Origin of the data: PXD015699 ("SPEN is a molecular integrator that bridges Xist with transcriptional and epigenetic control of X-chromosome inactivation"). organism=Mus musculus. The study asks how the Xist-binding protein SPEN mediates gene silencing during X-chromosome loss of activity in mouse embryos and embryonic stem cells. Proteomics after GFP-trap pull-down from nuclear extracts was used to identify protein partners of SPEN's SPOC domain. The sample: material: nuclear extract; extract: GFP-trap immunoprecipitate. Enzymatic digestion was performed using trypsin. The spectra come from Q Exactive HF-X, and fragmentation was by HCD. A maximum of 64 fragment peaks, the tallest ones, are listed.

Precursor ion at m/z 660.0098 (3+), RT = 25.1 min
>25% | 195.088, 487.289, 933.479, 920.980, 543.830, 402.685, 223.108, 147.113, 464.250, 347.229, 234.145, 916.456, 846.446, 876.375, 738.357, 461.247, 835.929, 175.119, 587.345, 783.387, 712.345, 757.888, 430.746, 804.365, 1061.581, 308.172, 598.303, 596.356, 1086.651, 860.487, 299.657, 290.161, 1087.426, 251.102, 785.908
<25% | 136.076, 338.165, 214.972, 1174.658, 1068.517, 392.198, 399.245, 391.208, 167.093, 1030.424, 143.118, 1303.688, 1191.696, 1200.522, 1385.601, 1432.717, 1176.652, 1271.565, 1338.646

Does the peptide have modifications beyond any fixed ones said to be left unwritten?
No modifications to list.

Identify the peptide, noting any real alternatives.
HGLTHEELKSPREPGYK
Est. probability: 0.99

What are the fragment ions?
147.113 is y1; 464.250 is y4; 846.446 is y7; 933.479 is y8; 1061.581 is y9; 1174.658 is y10; 835.929 is y14^2+; 920.980 is y16^2+; 195.088 is b2; 308.172 is b3; 338.165 is b6^2+; 804.365 is b7; 402.685 is b7^2+; 757.888 is b13^2+; 916.456 is b16^2+; 290.161 is b3-H2O; 391.208 is b4-H2O; 167.093 is a2; 136.076 is immonium Y
Looks chimeric with: KNRPNLHILSK (2+), giving 234.145 is y2; 347.229 is y3; 399.245 is b3; 860.487 is b7; 1086.651 is b9; 1191.696 is y10